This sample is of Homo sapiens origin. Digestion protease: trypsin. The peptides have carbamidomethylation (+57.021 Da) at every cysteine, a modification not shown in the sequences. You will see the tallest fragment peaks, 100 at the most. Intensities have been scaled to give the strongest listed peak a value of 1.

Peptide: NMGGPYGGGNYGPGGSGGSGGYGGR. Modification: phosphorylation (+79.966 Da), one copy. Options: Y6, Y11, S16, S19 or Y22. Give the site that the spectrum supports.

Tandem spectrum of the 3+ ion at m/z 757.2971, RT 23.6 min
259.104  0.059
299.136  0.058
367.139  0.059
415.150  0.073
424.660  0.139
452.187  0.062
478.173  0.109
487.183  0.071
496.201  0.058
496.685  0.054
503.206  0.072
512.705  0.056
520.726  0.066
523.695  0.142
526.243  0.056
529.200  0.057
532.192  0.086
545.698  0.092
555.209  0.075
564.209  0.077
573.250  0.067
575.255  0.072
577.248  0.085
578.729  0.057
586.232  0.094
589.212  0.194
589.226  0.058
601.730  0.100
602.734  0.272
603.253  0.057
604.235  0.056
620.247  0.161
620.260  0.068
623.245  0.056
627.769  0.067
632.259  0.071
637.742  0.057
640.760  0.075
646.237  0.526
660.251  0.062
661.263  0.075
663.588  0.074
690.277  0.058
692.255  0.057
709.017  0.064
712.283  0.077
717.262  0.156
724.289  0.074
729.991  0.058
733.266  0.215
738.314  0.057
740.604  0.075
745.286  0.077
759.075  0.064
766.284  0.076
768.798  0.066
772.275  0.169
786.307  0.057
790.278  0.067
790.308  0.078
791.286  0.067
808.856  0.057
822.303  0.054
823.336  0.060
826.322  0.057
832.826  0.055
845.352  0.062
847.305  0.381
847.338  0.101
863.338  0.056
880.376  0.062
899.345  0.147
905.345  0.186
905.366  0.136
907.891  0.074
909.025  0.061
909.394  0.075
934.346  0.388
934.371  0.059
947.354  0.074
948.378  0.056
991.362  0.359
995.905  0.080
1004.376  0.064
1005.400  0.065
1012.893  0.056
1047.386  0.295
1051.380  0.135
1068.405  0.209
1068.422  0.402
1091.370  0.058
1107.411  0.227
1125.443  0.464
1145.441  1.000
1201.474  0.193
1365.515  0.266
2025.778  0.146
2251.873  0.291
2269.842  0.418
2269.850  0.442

Compatible with y4 at 532.192, y5 at 589.212 and y6 at 646.237: Y22. Not compatible: S19. When tested against y6 at 646.237, y7 at 733.266 and y9 at 847.305, the placement at Y22 holds and the placement at S16 does not. With the modification on Y22 there is a fit to y6 at 646.237, b12 at 1125.443 and y13 at 1145.441; with it on Y11 there is not. Answer: Y22 (NMGGPYGGGNYGPGGSGGSGGY(ph)GGR).

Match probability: 99%
Fragment annotation:
* 259.10 = GGSG internal
* 299.14 = PGGS internal
* 367.14 = y7++
* 415.15 = y9-H2O++
* 487.18 = y11-H2O++
* 532.19 = y4
* 564.21 = y13-H2O++
* 589.21 = y5
* 601.73 = y14++
* 620.25 = b6
* 646.24 = y6
* 660.25 = b7-NH3
* 717.26 = b8-NH3
* 733.27 = y7
* 768.80 = y17++
* 772.28 = y8-H2O
* 790.28 = y8
* 791.29 = y8 isotope
* 847.31 = y9
* 905.37 = b10
* 934.35 = y10
* 947.35 = y21-NH3++
* 991.36 = y11
* 1004.38 = y23-NH3++
* 1012.89 = y23++
* 1051.38 = b11-NH3
* 1068.42 = b11
* 1107.41 = b12-H2O
* 1125.44 = b12
* 1145.44 = y13
* 1365.52 = y15